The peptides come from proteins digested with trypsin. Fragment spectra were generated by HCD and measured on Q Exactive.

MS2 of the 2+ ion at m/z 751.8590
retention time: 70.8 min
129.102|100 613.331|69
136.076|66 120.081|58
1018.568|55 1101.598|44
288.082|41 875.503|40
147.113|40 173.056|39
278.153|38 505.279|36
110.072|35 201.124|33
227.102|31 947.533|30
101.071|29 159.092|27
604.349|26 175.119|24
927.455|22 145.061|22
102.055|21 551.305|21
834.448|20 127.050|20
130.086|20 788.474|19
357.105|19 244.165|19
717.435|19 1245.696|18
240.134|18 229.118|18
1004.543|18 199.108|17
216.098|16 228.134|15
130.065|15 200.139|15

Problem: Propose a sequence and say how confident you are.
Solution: DGDNPESALVNIMK
Estimated confidence: very high
Other possibilities: none

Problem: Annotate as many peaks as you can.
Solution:
102.06,imm E
129.10,y1-H2O
130.09,y1-NH3
145.06,a2
147.11,y1
173.06,b2
278.15,y2
288.08,b3
505.28,y4
551.31,y10++
604.35,y5
717.44,y6
788.47,y7
875.50,y8
1004.54,y9
1101.60,y10

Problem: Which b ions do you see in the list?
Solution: b2 and b3.

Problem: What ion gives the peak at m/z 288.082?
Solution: m/z 288.082 is identified as b3, representing the first 3 residues (DGD), charge 1+.